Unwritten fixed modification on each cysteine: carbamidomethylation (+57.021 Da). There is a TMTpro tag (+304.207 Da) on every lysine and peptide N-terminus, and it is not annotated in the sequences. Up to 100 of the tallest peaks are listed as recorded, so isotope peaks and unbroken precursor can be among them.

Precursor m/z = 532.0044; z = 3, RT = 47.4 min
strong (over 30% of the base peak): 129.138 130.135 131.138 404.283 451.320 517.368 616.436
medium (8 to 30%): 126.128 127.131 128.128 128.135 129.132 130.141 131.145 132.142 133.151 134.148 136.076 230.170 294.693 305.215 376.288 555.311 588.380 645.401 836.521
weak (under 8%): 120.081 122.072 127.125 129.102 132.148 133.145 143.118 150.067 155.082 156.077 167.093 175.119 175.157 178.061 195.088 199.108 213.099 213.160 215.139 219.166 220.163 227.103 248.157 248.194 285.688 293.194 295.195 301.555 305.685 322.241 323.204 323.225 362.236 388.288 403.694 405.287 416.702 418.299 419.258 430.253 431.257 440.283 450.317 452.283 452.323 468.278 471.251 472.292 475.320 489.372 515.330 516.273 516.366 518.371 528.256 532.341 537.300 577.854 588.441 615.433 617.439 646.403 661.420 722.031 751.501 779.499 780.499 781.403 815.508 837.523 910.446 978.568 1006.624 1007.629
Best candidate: VLVYGLGHK
Estimated confidence: near certain, 99%
Modifications: only the fixed ones
Identified fragments: [(126.128, "reporter"), (127.125, "reporter"), (127.131, "reporter"), (128.128, "reporter"), (128.135, "reporter"), (129.132, "reporter"), (129.138, "reporter"), (130.135, "reporter"), (130.141, "reporter"), (131.138, "reporter"), (131.145, "reporter"), (132.142, "reporter"), (132.148, "reporter"), (133.145, "reporter"), (133.151, "reporter"), (134.148, "reporter"), (136.076, "Imm-Y"), (167.093, "int GH-28"), (195.088, "int GH"), (213.160, "int LV"), (294.693, "y2(2+)"), (295.195, "y2(2+)+i"), (305.215, "whole tag"), (323.204, "y3(2+)"), (376.288, "a1"), (404.283, "b1"), (405.287, "b1+i"), (451.320, "y1"), (452.323, "y1+i"), (489.372, "a2"), (517.368, "b2"), (518.371, "b2+i"), (588.380, "y2"), (588.441, "a3"), (616.436, "b3"), (617.439, "b3+i"), (645.401, "y3"), (646.403, "y3+i"), (751.501, "a4"), (779.499, "b4"), (780.499, "b4+i"), (815.508, "y5"), (836.521, "b5"), (837.523, "b5+i"), (978.568, "y6"), (1006.624, "b7"), (1007.629, "b7+i")]

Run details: Sample species: Rattus norvegicus. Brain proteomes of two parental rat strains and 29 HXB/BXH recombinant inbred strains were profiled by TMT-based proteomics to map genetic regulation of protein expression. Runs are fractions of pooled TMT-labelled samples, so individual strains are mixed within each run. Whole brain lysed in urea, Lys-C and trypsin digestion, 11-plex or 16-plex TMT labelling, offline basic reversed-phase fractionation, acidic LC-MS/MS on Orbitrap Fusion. Sample details: material: whole brain. Digestion protease: trypsin. Note that the data were acquired on Orbitrap Fusion with HCD fragmentation.